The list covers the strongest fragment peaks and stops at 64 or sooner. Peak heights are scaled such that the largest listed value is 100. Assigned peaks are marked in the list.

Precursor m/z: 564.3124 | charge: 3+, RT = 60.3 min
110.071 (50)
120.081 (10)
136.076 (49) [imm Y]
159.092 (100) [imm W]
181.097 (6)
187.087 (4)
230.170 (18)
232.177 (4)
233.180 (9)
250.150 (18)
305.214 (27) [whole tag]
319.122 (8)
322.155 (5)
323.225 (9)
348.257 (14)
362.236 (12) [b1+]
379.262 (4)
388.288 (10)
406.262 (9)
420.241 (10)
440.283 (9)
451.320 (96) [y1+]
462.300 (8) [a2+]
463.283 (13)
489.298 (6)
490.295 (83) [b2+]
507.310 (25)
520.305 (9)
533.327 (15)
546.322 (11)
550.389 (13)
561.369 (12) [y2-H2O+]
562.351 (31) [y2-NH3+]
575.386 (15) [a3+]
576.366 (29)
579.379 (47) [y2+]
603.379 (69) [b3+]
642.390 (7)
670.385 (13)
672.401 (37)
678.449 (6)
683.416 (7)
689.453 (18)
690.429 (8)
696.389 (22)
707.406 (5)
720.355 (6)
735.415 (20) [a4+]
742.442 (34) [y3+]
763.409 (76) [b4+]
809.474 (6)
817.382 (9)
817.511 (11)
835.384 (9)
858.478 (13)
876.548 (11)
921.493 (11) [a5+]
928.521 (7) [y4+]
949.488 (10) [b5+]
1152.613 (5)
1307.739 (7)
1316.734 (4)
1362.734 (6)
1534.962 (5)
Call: [TMTpro]-GQIC[Carbamidomethyl]WYQK[TMTpro] - 0.99
Modifications: a TMTpro tag on the N-terminus, carbamidomethylation on C4 and a TMTpro tag on K8; Elemental formula: C65[13C]14H121N15[15N]4O19S; Theoretical neutral mass: 1689.9158 Da; Precursor mass error: -0.2 ppm; Matched intensity: 57%; Cleavages seen: 7 of 7; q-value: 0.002; Precursor neutral mass: 1689.915 Da

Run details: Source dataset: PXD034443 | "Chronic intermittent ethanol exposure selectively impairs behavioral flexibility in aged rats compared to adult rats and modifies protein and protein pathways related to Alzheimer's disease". The analysed material came from Rattus norvegicus. Digestion of the proteins employed trypsin. Spectra from Q Exactive HF.